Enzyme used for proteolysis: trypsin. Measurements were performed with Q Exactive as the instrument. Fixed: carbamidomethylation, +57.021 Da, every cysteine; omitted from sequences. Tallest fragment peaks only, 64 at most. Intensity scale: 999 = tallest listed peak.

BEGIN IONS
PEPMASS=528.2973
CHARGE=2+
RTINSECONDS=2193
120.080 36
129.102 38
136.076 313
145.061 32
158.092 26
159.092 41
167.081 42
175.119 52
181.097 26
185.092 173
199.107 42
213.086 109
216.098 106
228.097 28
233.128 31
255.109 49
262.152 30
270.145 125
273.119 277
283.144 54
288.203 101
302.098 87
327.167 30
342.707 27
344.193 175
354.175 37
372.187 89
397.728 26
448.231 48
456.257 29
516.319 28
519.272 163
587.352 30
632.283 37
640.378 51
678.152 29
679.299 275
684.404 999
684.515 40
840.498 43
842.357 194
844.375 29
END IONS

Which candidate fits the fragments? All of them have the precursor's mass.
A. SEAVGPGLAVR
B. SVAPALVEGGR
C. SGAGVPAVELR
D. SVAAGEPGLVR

Answer: C, SGAGVPAVELR.

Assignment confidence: 99%
Ions assigned:
145.06: b(2)
158.09: y(1)-NH3
175.12: y(1)
216.10: b(3)
255.11: b(4)-H2O
273.12: b(4)
288.20: y(2)
342.71: y(6)^2
344.19: a(5)
354.18: b(5)-H2O
372.19: b(5)
516.32: y(4)
587.35: y(5)
684.40: y(6)
840.50: y(8)
Probable second peptide in the scan: DPYCAWSR (2+), giving b(2) 213.09, y(2) 262.15, y(3) 448.23, y(4) 519.27, y(5) 679.30, y(6) 842.36